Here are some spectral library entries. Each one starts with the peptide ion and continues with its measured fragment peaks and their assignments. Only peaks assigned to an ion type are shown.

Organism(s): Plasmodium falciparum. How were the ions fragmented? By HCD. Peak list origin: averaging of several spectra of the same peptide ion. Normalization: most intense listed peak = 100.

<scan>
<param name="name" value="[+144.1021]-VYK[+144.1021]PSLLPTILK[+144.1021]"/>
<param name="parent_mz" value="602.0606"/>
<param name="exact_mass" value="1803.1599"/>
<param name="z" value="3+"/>
<mzs>136.076 145.109 171.113 181.097 199.108 291.215 340.222 358.245 404.298 423.260 432.265 436.270 479.802 488.807 517.383 545.350 596.057 618.431 635.395 651.445 679.438 697.474 715.484 781.003 781.504 828.569 845.513 863.525 948.611 958.596 976.609 1089.691</mzs>
<intensities>22 21 4 9 5 70 6 14 55 32 22 5 23 43 33 67 7 35 6 5 17 7 100 4 4 7 6 6 4 5 12 11</intensities>
<ion>"immonium Y" "whole tag" "internal-PT-CO" "internal-PT-H2O" "internal-PT" "y1+" "b3++" "y5++" "y2+" "b5-H2O++" "b5++" "internal-YK[+144.1021]" "b6-H2O++" "b6++" "y3+" "b7++" "parent-H2O+++" "y4+" "b9-H2O++" "a3+" "b3+" "y5-H2O+" "y5+" "y11++" "y11++ M+1" "y6+" "b5-H2O+" "b5+" "a6+" "b6-H2O+" "b6+" "b7+"</ion>
</scan>
P(correct): 99%

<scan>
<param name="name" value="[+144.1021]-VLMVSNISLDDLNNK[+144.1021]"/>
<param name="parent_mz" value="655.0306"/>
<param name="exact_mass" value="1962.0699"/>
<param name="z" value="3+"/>
<mzs>145.109 173.129 183.114 184.073 187.109 200.140 201.124 202.083 216.184 228.135 229.119 244.178 291.216 344.146 357.263 388.234 405.260 460.310 488.305 502.276 519.303 559.379 587.374 615.362 632.388 674.406 730.393 747.415 770.440 788.450 862.443 975.526 1062.559</mzs>
<intensities>46 21 10 8 6 7 18 9 8 9 7 14 100 7 38 12 35 16 65 11 26 5 37 6 15 11 6 12 13 16 15 5 6</intensities>
<ion>"whole tag" "internal-IS-CO" "internal-IS-H2O" "internal-SN-H2O" "internal-VS" "internal-NI-CO" "internal-IS" "internal-SN" "a1+" "internal-NI" "internal-LD" "b1+" "y1+" "internal-LDD" "b2+" "y2-NH3+" "y2+" "a3+" "b3+" "y3-NH3+" "y3+" "a4+" "b4+" "y4-NH3+" "y4+" "b5+" "y5-NH3+" "y5+" "b6-H2O+" "b6+" "y6+" "y7+" "y8+"</ion>
</scan>
P(correct): 99%

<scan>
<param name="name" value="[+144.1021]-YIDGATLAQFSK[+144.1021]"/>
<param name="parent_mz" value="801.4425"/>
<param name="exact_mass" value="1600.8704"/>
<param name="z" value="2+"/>
<mzs>136.076 145.109 291.214 378.247 525.315 536.284 593.305 636.348 653.373 664.341 724.411 747.381 765.392 837.495 938.545 949.510 1066.601</mzs>
<intensities>22 27 45 56 56 100 31 30 23 30 51 31 10 27 21 12 20</intensities>
<ion>"immonium Y" "whole tag" "y1+" "y2+" "y3+" "b3+" "b4+" "y4-NH3+" "y4+" "b5+" "y5+" "b6-H2O+" "b6+" "y6+" "y7+" "b8+" "y9+"</ion>
</scan>
P(correct): 99%

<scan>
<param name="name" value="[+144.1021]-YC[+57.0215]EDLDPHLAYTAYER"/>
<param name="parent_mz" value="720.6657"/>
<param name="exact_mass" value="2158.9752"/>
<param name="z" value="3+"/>
<mzs>110.072 136.076 145.109 158.093 175.119 207.124 223.156 229.119 235.120 251.151 265.119 280.179 287.135 290.082 293.115 308.174 318.146 322.189 336.157 348.204 405.108 407.194 419.241 440.210 467.227 468.204 538.263 562.282 569.253 587.754 597.248 601.803 610.809 639.312 712.276 797.364 802.375 825.359 873.413 922.376 940.387 986.497 1037.442 1123.557 1220.612</mzs>
<intensities>47 22 19 4 24 23 11 5 100 14 3 5 5 3 4 13 4 3 4 10 4 3 4 4 4 8 8 23 4 9 16 3 18 19 55 3 30 11 80 5 71 65 4 7 5</intensities>
<ion>"immonium H" "immonium Y" "whole tag" "y1-NH3+" "y1+" "internal-PH-CO" "internal-HL-CO" "internal-DL" "internal-PH" "internal-HL" "internal-YT" "a1+" "y2-NH3+" "internal-C[+57.0215]E" "internal-YE" "b1+" "internal-AYT-H2O" "internal-HLA" "internal-AYT" "internal-PHL" "internal-C[+57.0215]ED" "internal-AYTA" "internal-PHLA" "a2+" "y3+" "b2+" "y4+" "y9++" "a3+" "b8++" "b3+" "y10-H2O++" "y10++" "y5+" "b4+" "a5+" "y6+" "b5+" "y7+" "b6-H2O+" "b6+" "y8+" "b7+" "y9+" "y10+"</ion>
</scan>
P(correct): 99%

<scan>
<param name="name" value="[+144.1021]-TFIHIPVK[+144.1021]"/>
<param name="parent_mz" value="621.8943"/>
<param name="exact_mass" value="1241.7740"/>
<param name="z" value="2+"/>
<mzs>110.072 145.108 183.150 211.145 218.162 223.156 246.158 251.151 291.216 322.189 364.236 365.233 375.217 390.285 393.227 398.220 469.329 478.317 487.338 506.312 600.423 612.893 615.377 625.362 643.372 728.461 737.483 756.456 850.569</mzs>
<intensities>15 12 2 1 5 4 8 6 44 1 2 2 2 8 22 4 1 10 100 27 15 2 12 1 23 1 5 5 2</intensities>
<ion>"immonium H" "whole tag" "internal-IP-CO" "internal-IP" "a1+" "internal-IH-CO" "b1+" "internal-IH" "y1+" "b4++" "internal-IHI" "a2+" "b2-H2O+" "y2+" "b2+" "internal-FIH" "y3-H2O+" "a3+" "y3+" "b3+" "y4+" "parent-H2O++" "a4+" "b4-H2O+" "b4+" "a5+" "y5+" "b5+" "y6+"</ion>
</scan>
P(correct): 99%